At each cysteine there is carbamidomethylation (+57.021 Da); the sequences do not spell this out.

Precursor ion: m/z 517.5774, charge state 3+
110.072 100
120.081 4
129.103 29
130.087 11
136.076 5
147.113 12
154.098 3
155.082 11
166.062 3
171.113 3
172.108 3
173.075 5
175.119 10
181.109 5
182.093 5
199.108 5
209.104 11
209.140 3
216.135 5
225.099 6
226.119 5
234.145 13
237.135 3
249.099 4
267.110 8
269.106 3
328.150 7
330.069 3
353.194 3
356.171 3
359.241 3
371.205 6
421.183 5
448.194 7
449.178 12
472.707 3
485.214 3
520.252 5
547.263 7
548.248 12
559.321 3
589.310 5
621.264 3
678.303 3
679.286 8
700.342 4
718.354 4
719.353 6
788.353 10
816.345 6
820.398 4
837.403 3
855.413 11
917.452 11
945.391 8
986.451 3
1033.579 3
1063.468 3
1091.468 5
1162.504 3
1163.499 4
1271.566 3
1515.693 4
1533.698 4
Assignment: QAEHVMHEFAHSK 99%
PTMs: none
Chemical formula: C67H99N21O20S
Precursor error: +0.5 ppm
Intensity explained: 74%
Bond coverage: 7 of 12
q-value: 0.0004
Peaks accounted for:
110.072 100 immonium H
120.081 4 immonium F
129.103 29 y1-H2O
130.087 11 y1-NH3
136.076 5 n/a
147.113 12 y1
154.098 3 n/a
155.082 11 n/a
166.062 3 n/a
171.113 3 n/a
172.108 3 a2
173.075 5 n/a
175.119 10 n/a
181.109 5 internal AH-CO
182.093 5 b2-H2O
199.108 5 n/a
209.104 11 internal AH
209.140 3 internal HV-CO
216.135 5 y2-H2O
225.099 6 internal HS
226.119 5 n/a
234.145 13 y2
237.135 3 internal HV
249.099 4 internal EH-H2O
267.110 8 internal EH
269.106 3 internal MH
328.150 7 n/a
330.069 3 n/a
353.194 3 y3-H2O
356.171 3 internal FAH
359.241 3 n/a
371.205 6 y3
421.183 5 n/a
448.194 7 b4-H2O
449.178 12 b4-NH3
472.707 3 b8-H2O++
485.214 3 y8-NH3++
520.252 5 n/a
547.263 7 b5-H2O
548.248 12 b5-NH3
559.321 3 n/a
589.310 5 y5
621.264 3 n/a
678.303 3 b6-H2O
679.286 8 b6-NH3
700.342 4 y6-H2O
718.354 4 y6
719.353 6 n/a
788.353 10 n/a
816.345 6 b7-NH3
820.398 4 n/a
837.403 3 y7-H2O
855.413 11 y7
917.452 11 n/a
945.391 8 b8-NH3
986.451 3 y8
1033.579 3 n/a
1063.468 3 n/a
1091.468 5 b9-H2O
1162.504 3 b10-H2O
1163.499 4 b10-NH3
1271.566 3 n/a
1515.693 4 n/a
1533.698 4 n/a

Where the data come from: Organisms in this study: Spodoptera frugiperda and Trichoplusia ni. Conditions of this sample: strain: Sf21; material: cells; extract: tryptic peptides, high pH reversed-phase prefractionated; method: MaxQuant Andromeda peak list, HCD FTMS. The protease here was trypsin. Peaks come from MaxQuant's processed lists, in which most multiply charged fragments are given as 1+.